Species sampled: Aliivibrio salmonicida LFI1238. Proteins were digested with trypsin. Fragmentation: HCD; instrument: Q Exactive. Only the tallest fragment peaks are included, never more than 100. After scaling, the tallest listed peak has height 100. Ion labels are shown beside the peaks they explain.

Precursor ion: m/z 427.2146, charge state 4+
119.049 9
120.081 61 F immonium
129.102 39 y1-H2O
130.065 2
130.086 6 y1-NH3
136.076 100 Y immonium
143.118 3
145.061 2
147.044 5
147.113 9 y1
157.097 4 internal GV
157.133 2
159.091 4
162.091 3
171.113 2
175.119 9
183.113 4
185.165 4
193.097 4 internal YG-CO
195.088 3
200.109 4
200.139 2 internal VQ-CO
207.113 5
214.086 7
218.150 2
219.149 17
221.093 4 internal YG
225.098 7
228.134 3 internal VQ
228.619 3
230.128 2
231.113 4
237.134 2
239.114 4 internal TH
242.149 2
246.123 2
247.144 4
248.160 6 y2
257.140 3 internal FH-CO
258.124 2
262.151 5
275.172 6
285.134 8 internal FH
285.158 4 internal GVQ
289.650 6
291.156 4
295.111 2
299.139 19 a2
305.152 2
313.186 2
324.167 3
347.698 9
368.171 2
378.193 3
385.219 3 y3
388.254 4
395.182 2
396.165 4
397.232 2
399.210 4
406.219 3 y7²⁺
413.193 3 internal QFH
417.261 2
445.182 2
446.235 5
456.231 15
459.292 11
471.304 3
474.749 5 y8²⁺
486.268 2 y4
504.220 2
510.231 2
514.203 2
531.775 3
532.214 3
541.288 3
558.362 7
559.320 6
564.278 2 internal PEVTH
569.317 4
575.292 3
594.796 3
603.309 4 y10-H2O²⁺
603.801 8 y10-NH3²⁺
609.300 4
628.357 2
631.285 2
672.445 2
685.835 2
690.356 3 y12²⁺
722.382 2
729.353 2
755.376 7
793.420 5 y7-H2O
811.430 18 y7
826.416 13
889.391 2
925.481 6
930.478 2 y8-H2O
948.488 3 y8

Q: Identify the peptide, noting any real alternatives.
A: YYGVQFHPEVTHTK
Confidence: very strong
Probable co-eluting peptide: VFSGYSHVAGELGHSR, 4+, precursor 426.46. Ions: 175.12 y1 | 247.14 b2 | 262.15 y2 | 399.21 y3 | 456.23 y4 | 569.32 y5 | 755.38 y7 | 826.42 y8 | 925.48 y9